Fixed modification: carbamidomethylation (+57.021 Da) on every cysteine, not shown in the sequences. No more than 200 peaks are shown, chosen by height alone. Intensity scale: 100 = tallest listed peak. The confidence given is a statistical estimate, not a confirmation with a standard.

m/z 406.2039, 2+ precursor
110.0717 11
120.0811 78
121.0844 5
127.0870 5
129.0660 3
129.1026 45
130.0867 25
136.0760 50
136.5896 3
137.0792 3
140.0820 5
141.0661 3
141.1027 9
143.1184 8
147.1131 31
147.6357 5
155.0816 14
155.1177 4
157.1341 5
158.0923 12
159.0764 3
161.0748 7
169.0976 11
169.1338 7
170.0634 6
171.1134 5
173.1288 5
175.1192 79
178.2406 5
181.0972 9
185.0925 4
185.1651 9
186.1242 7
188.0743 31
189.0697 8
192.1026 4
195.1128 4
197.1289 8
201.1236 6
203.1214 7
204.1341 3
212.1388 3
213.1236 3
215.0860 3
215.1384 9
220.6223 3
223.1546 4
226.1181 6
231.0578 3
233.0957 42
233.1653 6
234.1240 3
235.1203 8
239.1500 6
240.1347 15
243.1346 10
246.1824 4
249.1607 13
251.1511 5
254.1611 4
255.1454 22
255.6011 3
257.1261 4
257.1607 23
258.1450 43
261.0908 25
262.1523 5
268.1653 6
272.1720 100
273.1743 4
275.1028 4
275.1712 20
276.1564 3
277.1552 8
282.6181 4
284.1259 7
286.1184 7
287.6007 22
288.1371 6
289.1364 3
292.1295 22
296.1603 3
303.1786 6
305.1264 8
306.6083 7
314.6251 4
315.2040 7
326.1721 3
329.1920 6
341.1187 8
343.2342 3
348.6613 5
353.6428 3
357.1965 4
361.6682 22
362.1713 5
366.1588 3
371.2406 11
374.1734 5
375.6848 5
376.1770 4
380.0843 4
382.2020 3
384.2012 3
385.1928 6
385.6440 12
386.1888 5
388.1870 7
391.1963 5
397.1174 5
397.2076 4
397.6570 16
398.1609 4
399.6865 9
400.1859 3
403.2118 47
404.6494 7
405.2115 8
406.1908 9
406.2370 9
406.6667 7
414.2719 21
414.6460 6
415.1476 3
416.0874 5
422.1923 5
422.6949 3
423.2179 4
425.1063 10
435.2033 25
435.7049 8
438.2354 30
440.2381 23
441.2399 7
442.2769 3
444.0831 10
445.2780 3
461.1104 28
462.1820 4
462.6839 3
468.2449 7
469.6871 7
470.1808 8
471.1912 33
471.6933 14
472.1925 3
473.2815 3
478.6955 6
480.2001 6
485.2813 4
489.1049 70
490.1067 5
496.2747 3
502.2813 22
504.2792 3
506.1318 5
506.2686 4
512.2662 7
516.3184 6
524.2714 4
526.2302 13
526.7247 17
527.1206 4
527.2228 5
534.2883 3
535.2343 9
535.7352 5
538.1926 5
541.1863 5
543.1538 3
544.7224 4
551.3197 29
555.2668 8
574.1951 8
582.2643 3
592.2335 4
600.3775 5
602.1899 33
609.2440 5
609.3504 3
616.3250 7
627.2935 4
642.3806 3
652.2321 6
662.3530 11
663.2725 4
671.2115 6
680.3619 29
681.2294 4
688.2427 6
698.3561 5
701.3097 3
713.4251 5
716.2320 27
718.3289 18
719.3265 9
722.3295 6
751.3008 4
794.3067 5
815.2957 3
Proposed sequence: MEFASVK - fairly confident, 85%
Modifications: none
Error: -1.6 ppm
Share of listed intensity explained: 16%
Bonds covered: 4 of 6
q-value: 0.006
Measured neutral mass: 810.393 Da
Explained peaks: 147.1131: y1 | 246.1824: y2 | 551.3197: y5 | 680.3619: y6 | 261.0908: b2 | 129.1026: y1-H2O | 130.0867: y1-NH3 | 315.2040: y3-H2O | 534.2883: y5-NH3 | 662.3530: y6-H2O | 233.0957: a2 | 120.0811: immonium F | 121.0844: immonium F+i

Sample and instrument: The sample was sourced from Moorella thermoacetica ATCC 39073. Recorded for this sample: strain: ATCC 39073. Peptides were produced with trypsin as the protease. Acquisition: HCD on Orbitrap Fusion Lumos.